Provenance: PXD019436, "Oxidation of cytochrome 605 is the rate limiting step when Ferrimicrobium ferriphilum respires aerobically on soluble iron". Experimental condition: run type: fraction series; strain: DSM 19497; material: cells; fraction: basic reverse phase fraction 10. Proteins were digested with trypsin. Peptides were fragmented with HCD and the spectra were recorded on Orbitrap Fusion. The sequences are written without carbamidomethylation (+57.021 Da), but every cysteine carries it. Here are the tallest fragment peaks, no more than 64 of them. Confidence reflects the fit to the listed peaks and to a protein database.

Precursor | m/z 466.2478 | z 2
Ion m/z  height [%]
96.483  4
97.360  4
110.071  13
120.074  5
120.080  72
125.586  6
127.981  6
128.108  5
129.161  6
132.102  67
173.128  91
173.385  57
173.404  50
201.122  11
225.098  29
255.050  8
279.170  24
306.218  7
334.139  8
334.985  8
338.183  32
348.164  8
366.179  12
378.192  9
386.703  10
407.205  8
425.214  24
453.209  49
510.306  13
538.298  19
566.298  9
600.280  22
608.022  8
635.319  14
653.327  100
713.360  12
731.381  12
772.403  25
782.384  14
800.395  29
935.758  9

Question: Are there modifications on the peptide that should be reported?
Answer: The answer is no.

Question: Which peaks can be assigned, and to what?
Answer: 132.102 is y1 +L | 279.170 is y2 +F | 201.122 is b2 +SL | 425.214 is b4 +SH | 538.298 is b5 +L | 653.327 is b6 +D | 800.395 is b7 +F | 713.360 is y6-H2O | 407.205 is b4-H2O | 635.319 is b6-H2O | 782.384 is b7-H2O | 173.128 is a2 | 510.306 is a5 | 772.403 is a7 | 225.098 is internal SH | 338.183 is internal LSH | 366.179 is internal HLD | 453.209 is internal SHLD | 110.071 is imm. H | 120.080 is imm. F

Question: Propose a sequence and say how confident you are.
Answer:
#1 SLSHLDFL (0.98)

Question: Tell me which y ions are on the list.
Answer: y1 and y2.

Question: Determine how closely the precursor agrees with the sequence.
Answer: The calculated m/z comes out at 466.2478, for an error of 0.0 ppm.

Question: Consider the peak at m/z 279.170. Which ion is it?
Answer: Ion y2 is the peak at m/z 279.170: the last 2 residues (FL), charge 1+.

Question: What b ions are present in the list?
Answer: b2, b4, b5, b6 and b7.